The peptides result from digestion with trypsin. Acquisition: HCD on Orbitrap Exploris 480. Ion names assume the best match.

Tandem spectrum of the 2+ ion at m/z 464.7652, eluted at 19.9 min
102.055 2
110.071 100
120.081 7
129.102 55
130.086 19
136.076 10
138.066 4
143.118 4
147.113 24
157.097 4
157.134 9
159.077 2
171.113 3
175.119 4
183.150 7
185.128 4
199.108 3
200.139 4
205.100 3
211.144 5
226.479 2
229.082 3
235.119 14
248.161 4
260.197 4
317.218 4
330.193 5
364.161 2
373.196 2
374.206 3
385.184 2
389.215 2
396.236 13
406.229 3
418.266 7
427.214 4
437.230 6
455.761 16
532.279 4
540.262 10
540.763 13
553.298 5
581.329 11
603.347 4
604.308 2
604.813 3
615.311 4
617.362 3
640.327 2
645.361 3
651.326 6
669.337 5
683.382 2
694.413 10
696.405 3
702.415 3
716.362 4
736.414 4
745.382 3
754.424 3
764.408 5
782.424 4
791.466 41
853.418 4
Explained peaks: y1 +K = 147.113; y2 +L = 260.197; y3 +G = 317.218; y4 +T = 418.266; y5 +Y = 581.329; y6 +L = 694.413; y7 +P = 791.466; y7++ = 396.236; b2 +HP = 235.119; b6 = 669.337; b7 +L = 782.424; y1-H2O = 129.102; y1-NH3 = 130.086; b3-H2O = 330.193; b6-H2O = 651.326; b7-H2O = 764.408; a7 = 754.424; parent-H2O++ = 455.761; internal-GL-CO = 143.118; internal-TG = 159.077; internal-GL = 171.113; internal-PL-CO = 183.150; internal-PL = 211.144; internal-PLY = 374.206; internal-PLYTG = 532.279; internal-PLYTGL = 645.361; imm(H) = 110.071; imm(Y) = 136.076
Candidates, best first:
1. HPLYTGLK: very strong
Modified residues: none
Monoisotopic mass: 927.5178 Da
Mass error: -2.1 ppm
Explained intensity: 72%
Bonds covered: 7 of 7
Protein: Serine hydroxymethyltransferase (glyA, D6B7W9)
Observed mass: 927.516 Da
Likely interfering peptide: IAKPEHYFSATK/3 at m/z 464.58, with b2 = 185.128; y2 = 248.161; y4 = 406.229; y5 = 553.298; y6 = 716.362; y7 = 853.418